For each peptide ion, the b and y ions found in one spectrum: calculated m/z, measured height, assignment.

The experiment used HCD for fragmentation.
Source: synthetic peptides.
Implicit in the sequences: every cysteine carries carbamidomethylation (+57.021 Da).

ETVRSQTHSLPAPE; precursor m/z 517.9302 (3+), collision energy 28
148.060 4 y1
231.098 1 b2
245.113 78 y2
316.150 1 y3
413.203 1 y4
470.236 4 b8 2+
486.267 1 b4
490.246 1 y9 2+
513.752 18 b9 2+
570.294 40 b10 2+
618.820 16 b11 2+
654.339 100 b12 2+
701.358 1 b6
802.405 1 b7
939.464 2 b8
1026.496 1 b9
1139.580 1 b10

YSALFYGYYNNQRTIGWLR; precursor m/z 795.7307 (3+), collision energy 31
175.119 8 y1
251.103 7 b2
288.203 1 y2
322.140 14 b3
435.224 4 b4
531.304 3 y4
572.323 1 y9 2+
582.292 2 b5
629.344 3 y10 2+
644.388 1 y5
710.876 7 y11 2+
745.436 2 y6
792.408 9 y12 2+
820.918 69 y13 2+
902.450 94 y14 2+
975.984 100 y15 2+
1032.526 29 y16 2+
1068.045 24 y17 2+
1111.561 16 y18 2+

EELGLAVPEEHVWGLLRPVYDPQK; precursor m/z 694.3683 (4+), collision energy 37
147.113 19 y1
244.129 3 y4 2+
259.092 40 b2
275.171 8 y2
372.224 100 y3
429.198 3 b4
487.251 4 y4
612.997 2 y15 3+
643.367 2 y11 2+
650.314 5 y5
688.362 24 y17 3+
736.406 11 y12 2+
785.941 8 y13 2+
839.460 2 y22 3+
846.436 58 y7
854.470 8 y14 2+
918.991 8 y15 2+
983.513 4 y16 2+
1002.537 3 y8
1032.039 24 y17 2+
1115.621 3 y9
1144.607 3 b20 2+
1285.726 9 y11
1471.806 13 y12
1570.874 3 y13

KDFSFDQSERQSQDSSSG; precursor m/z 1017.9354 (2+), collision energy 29
163.071 4 y2
244.129 26 b2
250.103 4 y3
391.198 23 b3
452.162 3 y5
478.230 10 b4
580.221 4 y6
620.783 2 b10 2+
625.298 15 b5
667.253 5 y7
684.813 3 b11 2+
728.329 5 b12 2+
740.325 48 b6
792.358 23 b13 2+
795.312 3 y8
849.871 100 b14 2+
868.384 11 b7
893.387 32 b15 2+
896.374 5 y16 2+
936.903 32 b16 2+
951.413 22 y9
953.888 4 y17 2+
955.416 5 b8
980.419 25 b17 2+
1080.455 8 y10
1084.458 6 b9
1167.487 22 y11
1240.559 7 b10
1295.546 23 y12
1368.618 5 b11
1410.573 10 y13
1455.650 2 b12
1557.641 2 y14

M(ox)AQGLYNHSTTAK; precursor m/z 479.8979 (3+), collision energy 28
147.113 39 y1
219.080 29 b2
322.672 18 y6 2+
347.138 10 b3
461.225 46 y8 2+
507.277 15 y5
546.278 100 y10 2+
610.307 35 y11 2+
645.826 55 y12 2+
758.379 17 y7
921.442 11 y8

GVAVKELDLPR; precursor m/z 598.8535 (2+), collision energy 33
157.097 26 b2
175.119 13 y1
228.134 78 b3
272.172 14 y2
327.203 11 b4
385.256 52 y3
435.756 37 y7 2+
485.290 17 y8 2+
500.283 14 y4
511.798 2 b10 2+
520.809 25 y9 2+
570.343 3 y10 2+
584.340 9 b6
613.367 33 y5
697.424 4 b7
742.409 86 y6
812.451 11 b8
870.504 100 y7
925.535 3 b9
969.573 23 y8
1040.610 22 y9